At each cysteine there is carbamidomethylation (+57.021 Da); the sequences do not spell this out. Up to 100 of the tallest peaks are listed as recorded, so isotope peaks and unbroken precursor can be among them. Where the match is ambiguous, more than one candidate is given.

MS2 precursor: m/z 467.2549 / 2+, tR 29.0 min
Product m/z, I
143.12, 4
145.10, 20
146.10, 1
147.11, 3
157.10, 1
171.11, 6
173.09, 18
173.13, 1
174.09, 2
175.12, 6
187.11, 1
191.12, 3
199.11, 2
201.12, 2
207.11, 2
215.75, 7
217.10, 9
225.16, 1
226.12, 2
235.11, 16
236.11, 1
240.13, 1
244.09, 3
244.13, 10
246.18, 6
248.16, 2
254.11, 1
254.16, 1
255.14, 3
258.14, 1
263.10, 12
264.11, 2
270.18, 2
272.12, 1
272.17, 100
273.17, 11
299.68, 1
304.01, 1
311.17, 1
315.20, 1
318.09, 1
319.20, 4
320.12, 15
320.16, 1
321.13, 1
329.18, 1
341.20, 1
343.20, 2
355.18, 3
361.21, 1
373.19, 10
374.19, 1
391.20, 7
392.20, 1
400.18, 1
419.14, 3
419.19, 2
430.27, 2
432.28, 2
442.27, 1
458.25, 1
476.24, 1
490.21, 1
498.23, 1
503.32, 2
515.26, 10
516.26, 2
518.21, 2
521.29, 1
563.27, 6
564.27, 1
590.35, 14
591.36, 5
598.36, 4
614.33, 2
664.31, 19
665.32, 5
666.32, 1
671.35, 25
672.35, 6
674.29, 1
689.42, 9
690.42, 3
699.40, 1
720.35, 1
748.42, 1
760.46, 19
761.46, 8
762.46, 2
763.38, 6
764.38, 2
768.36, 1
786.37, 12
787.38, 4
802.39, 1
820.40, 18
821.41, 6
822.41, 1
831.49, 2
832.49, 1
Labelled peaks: 147.11 is y(1); 207.11 is a(2); 217.10 is b(2)-H2O; 235.11 is b(2); 236.11 is b(2) M+1; 246.18 is y(2); 299.68 is y(6)(2+); 315.20 is y(3)-H2O; 341.20 is y(7)-H2O(2+); 430.27 is y(4); 458.25 is precursor-H2O(2+); 598.36 is y(6); 699.40 is y(7)
Candidate: YATPAPSVK, fairly high, 90%
Chemical formula: C43H68N10O13 | Explained intensity: 9% | Cleavages seen: 5 of 8 | Species: Bos taurus | Residues whose order the peaks leave open: Y1-A2, P4-A5, P6-S7
Likely co-fragmented peptide: TAAVSAIATK, charge 2, m/z 466.77; its peaks: 173.09 is b(2); 244.13 is b(3); 248.16 is y(2); 319.20 is y(3); 343.20 is b(4); 432.28 is y(4); 503.32 is y(5); 590.35 is y(6); 689.42 is y(7); 760.46 is y(8); 831.49 is y(9)

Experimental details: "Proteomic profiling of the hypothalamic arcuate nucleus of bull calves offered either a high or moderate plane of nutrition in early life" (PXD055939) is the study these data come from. The sample comes from Bos taurus. Sample conditions: material: hypothalamic arcuate nucleus. Enzyme: trypsin. The instrument was Q Exactive HF, and the fragmentation method was HCD.